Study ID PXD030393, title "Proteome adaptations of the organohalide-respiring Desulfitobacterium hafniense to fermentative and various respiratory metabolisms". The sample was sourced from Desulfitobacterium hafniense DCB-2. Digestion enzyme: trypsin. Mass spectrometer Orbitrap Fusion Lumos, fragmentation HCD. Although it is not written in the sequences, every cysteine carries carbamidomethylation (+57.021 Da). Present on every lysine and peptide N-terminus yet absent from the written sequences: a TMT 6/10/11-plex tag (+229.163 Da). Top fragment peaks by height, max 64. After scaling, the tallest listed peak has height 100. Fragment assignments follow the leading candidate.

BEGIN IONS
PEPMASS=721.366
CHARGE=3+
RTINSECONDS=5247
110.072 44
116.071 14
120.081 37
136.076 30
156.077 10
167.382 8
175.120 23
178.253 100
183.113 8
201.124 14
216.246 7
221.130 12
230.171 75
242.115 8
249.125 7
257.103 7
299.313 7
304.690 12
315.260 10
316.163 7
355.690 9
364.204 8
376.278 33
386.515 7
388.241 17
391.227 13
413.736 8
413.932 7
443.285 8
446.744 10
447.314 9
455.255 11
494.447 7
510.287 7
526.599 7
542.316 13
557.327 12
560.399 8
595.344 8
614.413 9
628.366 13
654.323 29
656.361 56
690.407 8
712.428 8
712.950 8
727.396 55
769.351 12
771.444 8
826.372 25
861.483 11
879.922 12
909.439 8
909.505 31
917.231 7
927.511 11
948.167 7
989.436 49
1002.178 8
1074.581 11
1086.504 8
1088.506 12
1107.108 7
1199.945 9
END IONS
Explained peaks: {"y1+": 175.120, "y6+": 654.323, "y7+": 769.351, "y8+": 826.372, "y9+": 989.436, "y10+": 1088.506, "b2+": 388.241, "b4+": 542.316, "b5+": 656.361, "b6+": 727.396, "b8+": 927.511, "b9+": 1074.581, "y3-NH3+": 316.163, "b8-H2O+": 909.505, "a5+": 628.366, "immonium F": 120.081, "immonium Y": 136.076, "tag ion": 230.171}
Proposed peptide: GTPGNAVTFVYGDSYAASR
Certainty: 0.99
PTMs: only the fixed ones
Chemical formula: C93[13C]4H145N24[15N]O31
Explained intensity: 48%
Bond coverage: 11 of 18
Taxon: Desulfitobacterium hafniense